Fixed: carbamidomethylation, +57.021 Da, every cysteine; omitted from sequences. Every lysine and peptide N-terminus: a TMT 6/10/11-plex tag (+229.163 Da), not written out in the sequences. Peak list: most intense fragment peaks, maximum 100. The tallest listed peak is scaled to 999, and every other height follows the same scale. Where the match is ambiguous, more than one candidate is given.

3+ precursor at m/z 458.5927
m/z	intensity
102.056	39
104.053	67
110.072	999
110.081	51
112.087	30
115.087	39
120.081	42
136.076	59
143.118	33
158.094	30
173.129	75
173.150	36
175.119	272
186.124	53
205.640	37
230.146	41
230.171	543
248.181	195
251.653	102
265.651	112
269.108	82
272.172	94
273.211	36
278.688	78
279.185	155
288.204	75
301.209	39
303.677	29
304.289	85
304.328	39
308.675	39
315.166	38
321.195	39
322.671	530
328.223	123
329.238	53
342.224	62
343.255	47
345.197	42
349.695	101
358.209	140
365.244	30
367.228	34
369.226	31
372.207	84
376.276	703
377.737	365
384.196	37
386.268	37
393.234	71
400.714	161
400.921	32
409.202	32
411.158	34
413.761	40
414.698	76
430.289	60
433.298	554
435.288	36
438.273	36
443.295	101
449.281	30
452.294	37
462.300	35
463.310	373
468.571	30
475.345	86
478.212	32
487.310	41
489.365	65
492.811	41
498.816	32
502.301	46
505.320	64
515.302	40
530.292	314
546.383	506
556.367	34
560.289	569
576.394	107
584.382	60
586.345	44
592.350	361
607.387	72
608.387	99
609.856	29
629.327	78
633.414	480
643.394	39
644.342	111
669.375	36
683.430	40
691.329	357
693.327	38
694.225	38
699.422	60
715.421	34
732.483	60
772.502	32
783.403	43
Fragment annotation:
376.276,y1 +K
433.298,y2 +G
546.383,y3 +L
342.224,y4^2 +H
301.209,b1 +A
560.289,b4 +SGD
691.329,b5 +M
414.698,b6^2 +H
273.211,a1
104.053,M immonium
110.072,H immonium
230.171,whole tag
Interpretation: ASGDMHLGK
Certainty: 98%
Mods: only the fixed ones | Chemical formula: C53[13C]8H102N14[15N]2O17S | Calculated monoisotopic mass: 1372.7539 Da | Precursor error: +1.7 ppm | Intensity explained: 38%

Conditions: The biological material was derived from Rattus norvegicus. Sample details: material: adenohypophysis; multiplexed conditions: negative control and GnRH (gonadorelin) treated. Peptides were produced with trypsin as the protease. Run on Q Exactive HF, fragmented with HCD.